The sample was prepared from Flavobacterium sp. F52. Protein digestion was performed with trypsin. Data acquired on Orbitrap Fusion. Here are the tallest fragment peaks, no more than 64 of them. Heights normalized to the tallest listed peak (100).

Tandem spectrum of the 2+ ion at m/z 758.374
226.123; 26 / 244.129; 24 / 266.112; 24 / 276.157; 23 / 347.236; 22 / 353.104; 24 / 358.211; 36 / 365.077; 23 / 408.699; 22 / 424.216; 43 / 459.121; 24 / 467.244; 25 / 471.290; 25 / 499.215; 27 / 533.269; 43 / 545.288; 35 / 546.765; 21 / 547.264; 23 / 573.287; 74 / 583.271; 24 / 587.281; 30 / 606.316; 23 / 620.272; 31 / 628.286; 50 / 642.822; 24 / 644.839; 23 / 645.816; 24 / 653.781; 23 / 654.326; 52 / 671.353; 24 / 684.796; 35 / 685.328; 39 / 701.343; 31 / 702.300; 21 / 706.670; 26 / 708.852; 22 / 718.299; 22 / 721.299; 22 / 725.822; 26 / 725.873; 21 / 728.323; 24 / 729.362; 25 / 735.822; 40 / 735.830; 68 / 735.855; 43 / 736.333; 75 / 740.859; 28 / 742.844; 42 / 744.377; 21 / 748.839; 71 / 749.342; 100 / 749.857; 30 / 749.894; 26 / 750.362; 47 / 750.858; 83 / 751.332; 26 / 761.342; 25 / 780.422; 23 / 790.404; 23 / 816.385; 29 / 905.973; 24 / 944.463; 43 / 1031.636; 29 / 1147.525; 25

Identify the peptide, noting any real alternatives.
AHNHLGWIYYNK
Confidence in the match: almost certain

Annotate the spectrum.
750.858  p-NH3++ M+2
573.287  b5
654.326  y10++
750.362  p-NH3++ M+1
424.216  y3
685.328  b11++
545.288  a5
587.281  y4
749.857  p-NH3++
816.385  b7
244.129  y2-NH3
645.816  y10-NH3++
547.264  b9++ M+1
408.699  b7++
546.765  b9++

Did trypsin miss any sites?
Count: 0.

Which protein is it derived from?
Putative O-linked GlcNAc transferase (NU08_4490, A0A444VS91, Flavobacterium anhuiense), residues 43 to 54; the same sequence is also encoded elsewhere (other genes: 1).

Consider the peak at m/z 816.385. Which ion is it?
Ion: b7. m/z: 816.385. Corresponds to the first 7 residues (AHNHLGW), charge 1+.

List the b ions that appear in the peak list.
b5, b7, b9 and b11.